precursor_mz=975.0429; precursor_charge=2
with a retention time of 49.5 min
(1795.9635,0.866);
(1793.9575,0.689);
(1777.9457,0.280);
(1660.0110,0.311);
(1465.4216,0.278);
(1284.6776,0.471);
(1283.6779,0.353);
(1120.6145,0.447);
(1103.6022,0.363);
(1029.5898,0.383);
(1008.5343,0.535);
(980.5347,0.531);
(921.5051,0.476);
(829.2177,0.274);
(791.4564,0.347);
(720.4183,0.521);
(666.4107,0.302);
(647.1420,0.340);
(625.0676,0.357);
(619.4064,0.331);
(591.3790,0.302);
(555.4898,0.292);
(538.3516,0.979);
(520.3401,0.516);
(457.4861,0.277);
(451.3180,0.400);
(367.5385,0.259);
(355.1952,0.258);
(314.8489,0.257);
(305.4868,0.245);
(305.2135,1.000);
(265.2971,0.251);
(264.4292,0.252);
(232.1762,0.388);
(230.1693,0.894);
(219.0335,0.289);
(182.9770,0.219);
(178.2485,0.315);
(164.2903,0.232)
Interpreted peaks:
305.2135,whole tag
538.3516,y2
720.4183,b4
520.3401,b2
1284.6776,b9 iso1
1120.6145,b8
451.3180,y1
1029.5898,y6
1283.6779,b9
791.4564,b5
591.3790,b3
666.4107,y3
What it could be:
- SK[TMTpro]AEAESLYQSK[TMTpro]: 99%
Elemental formula: C73[13C]14H143N17[15N]4O28
Monoisotopic mass: 1948.0763 Da
Precursor mass error: -2.6 ppm
Matched intensity: 37%
Cleavages seen: 9 of 11
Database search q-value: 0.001
Order not shown by the fragments: S1-K2, S7-L8

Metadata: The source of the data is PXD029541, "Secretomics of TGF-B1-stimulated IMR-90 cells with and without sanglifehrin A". Species of origin: Homo sapiens. Recorded for this sample: strain: IMR-90; material: lung fibroblast culture supernatant (secretome); method: TMT multiplexed, Orbitrap Fusion Lumos; extract: tryptic peptides. Proteins were digested with trypsin.